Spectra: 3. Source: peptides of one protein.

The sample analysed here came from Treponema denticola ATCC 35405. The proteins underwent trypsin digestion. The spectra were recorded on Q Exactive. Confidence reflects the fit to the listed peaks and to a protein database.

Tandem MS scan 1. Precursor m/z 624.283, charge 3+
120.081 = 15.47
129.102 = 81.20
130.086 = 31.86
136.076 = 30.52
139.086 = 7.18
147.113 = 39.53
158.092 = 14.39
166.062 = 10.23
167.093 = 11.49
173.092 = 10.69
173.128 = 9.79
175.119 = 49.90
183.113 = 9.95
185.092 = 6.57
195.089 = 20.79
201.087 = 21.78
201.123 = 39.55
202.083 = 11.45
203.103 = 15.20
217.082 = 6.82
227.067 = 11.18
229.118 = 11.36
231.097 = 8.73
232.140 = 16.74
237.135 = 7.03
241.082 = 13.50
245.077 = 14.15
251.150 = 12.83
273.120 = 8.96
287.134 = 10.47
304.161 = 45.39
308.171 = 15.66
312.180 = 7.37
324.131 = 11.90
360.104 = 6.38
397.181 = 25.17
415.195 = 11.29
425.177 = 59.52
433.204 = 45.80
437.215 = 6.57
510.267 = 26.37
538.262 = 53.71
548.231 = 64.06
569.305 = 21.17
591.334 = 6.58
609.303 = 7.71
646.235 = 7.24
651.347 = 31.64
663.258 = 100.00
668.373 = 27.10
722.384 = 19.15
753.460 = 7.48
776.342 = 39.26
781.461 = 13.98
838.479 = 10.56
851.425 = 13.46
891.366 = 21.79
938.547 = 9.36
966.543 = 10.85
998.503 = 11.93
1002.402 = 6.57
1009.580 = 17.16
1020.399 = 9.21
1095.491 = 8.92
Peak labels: 158.092 = y1-NH3, 167.093 = GH-CO internal, 173.092 = AE-CO internal, 175.119 = y1, 195.089 = GH internal, 201.087 = AE internal, 201.123 = DL-CO internal, 203.103 = a2, 217.082 = ED-CO internal, 227.067 = ED-H2O internal, 229.118 = DL internal, 231.097 = b2, 245.077 = ED internal, 251.150 = HI internal, 287.134 = y2-NH3, 304.161 = y2, 308.171 = GHI internal, 324.131 = EGH internal, 360.104 = DDE internal, 397.181 = a4, 415.195 = y3-H2O, 425.177 = b4, 433.204 = y3, 437.215 = EGHI internal, 510.267 = a5, 538.262 = b5, 548.231 = y4, 646.235 = y5-NH3, 651.347 = b6, 663.258 = y5, 722.384 = b7, 776.342 = y6, 851.425 = b8, 891.366 = y7, 1002.402 = y8-H2O, 1095.491 = b10
Potential peptides:
#1 TEGHIIAEEDLDDEER [99%]

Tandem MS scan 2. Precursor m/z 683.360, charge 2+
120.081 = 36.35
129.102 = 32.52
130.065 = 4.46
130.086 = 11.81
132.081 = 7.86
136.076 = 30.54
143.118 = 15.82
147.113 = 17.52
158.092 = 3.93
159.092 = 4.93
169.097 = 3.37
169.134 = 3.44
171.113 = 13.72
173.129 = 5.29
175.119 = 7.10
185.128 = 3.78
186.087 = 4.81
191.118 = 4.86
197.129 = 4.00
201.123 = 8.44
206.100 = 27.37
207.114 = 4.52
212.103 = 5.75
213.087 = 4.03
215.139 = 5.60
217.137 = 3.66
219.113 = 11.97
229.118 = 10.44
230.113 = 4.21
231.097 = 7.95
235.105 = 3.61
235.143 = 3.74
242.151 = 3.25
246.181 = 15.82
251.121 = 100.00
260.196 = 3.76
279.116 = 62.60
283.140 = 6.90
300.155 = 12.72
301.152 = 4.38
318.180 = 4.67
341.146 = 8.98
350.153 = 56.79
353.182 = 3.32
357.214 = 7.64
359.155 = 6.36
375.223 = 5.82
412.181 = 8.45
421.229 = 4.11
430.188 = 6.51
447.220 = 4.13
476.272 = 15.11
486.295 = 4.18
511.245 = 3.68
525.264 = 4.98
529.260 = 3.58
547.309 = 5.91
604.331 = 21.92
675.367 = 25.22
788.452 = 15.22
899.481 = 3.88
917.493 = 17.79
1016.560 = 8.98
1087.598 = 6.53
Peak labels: 120.081 = imm F, 129.102 = y1-H2O, 130.086 = y1-NH3, 143.118 = AV-CO internal, 147.113 = y1, 171.113 = AV internal, 185.128 = IA internal, 191.118 = FA-CO internal, 201.123 = VE-CO internal, 212.103 = GAT-H2O internal, 213.087 = TE-H2O internal, 219.113 = FA internal, 229.118 = VE internal, 230.113 = GAT internal, 231.097 = TE internal, 242.151 = IAG internal, 246.181 = y2, 251.121 = a2, 279.116 = b2, 300.155 = AVE internal, 301.152 = AGAT internal, 318.180 = FAV internal, 350.153 = b3, 357.214 = y3-H2O, 359.155 = GATE internal, 375.223 = y3, 476.272 = y4, 547.309 = y5, 604.331 = y6, 675.367 = y7, 788.452 = y8, 899.481 = y9-H2O, 917.493 = y9, 1016.560 = y10, 1087.598 = y11
Potential peptides:
#1 MFAVEIAGATEVK [99%]

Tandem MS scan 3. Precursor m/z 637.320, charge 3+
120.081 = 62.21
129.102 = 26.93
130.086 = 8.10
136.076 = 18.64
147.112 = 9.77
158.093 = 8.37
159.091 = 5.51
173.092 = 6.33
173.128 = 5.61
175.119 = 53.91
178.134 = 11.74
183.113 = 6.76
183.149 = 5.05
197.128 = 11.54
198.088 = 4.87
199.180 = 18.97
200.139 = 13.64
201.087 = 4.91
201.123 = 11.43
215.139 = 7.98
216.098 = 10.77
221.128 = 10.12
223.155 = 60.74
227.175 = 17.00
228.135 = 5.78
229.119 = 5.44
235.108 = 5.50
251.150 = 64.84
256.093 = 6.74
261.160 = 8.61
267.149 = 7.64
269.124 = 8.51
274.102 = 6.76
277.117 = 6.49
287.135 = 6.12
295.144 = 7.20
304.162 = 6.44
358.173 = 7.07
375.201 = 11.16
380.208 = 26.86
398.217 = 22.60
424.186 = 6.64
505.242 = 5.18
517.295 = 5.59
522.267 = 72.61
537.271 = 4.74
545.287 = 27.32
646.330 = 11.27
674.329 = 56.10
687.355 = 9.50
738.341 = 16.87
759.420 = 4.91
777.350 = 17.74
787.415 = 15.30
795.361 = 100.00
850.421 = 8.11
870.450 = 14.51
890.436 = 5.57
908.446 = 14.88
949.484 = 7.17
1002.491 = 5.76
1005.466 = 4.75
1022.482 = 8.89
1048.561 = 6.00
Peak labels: 120.081 = imm F, 158.093 = y1-NH3, 173.092 = AE-CO internal, 175.119 = y1, 197.128 = LT-H2O internal, 198.088 = TN-H2O internal, 200.139 = NI-CO internal, 201.087 = AE internal, 215.139 = LT internal, 216.098 = TN internal, 223.155 = a2, 228.135 = NI internal, 251.150 = b2, 256.093 = GTD-H2O internal, 261.160 = IF internal, 267.149 = FF-CO internal, 274.102 = GTD internal, 277.117 = FE internal, 287.135 = y2-NH3, 295.144 = FF internal, 304.162 = y2, 358.173 = y3-NH3, 375.201 = y3, 380.208 = b3-H2O, 398.217 = b3, 424.186 = FFE internal, 505.242 = y4-NH3, 517.295 = a4, 522.267 = y4, 537.271 = IFFE internal, 545.287 = b4, 646.330 = a5, 674.329 = b5, 738.341 = y6, 759.420 = a6, 777.350 = y7-H2O, 787.415 = b6, 795.361 = y7, 870.450 = b7-H2O, 890.436 = y8-H2O, 908.446 = y8, 1005.466 = y9-NH3, 1022.482 = y9
Potential peptides:
#1 HIFFELTNIGTDFAER [99%]

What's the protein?
phenylalanine--tRNA ligase (pheS, Q73RH9).

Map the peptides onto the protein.
HIFFELTNIGTDFAER (64-79), TEGHIIAEEDLDDEER (157-172), MFAVEIAGATEVK (421-433).

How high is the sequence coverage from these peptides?
45 of 515 residues (9%).